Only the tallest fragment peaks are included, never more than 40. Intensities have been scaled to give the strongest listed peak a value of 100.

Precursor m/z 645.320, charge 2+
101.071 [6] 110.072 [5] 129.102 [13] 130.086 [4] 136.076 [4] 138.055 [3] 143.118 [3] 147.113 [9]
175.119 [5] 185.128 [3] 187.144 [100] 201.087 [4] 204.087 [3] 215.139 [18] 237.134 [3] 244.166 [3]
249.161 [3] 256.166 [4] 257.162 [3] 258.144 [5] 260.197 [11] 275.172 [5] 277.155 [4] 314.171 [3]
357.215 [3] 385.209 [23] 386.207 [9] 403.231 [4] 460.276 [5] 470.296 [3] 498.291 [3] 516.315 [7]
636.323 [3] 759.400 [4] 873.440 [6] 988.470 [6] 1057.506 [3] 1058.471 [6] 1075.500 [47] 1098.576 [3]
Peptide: TISDNNELQQK
Probability: 99%
PTMs: none
Theoretical neutral mass: 1288.6259 Da
Matched intensity: 70%
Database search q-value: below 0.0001
Residues the ladder does not order: T1-I2, N6-E7
Fragment matches: y1 = 147.113, y2 = 275.172, y3 = 403.231, y4 = 516.315, y6 = 759.400, y7 = 873.440, y8 = 988.470, y9 = 1075.500, b2 = 215.139, y1-H2O = 129.102, y1-NH3 = 130.086, y2-H2O = 257.162, y2-NH3 = 258.144, y3-NH3 = 386.207, y9-NH3 = 1058.471, a2 = 187.144, imm Q = 101.071

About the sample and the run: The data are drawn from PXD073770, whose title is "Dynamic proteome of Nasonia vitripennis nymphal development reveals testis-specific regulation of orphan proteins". Sample origin: Nasonia vitripennis. Proteolytic enzyme: trypsin. The measurements were made on Q Exactive HF.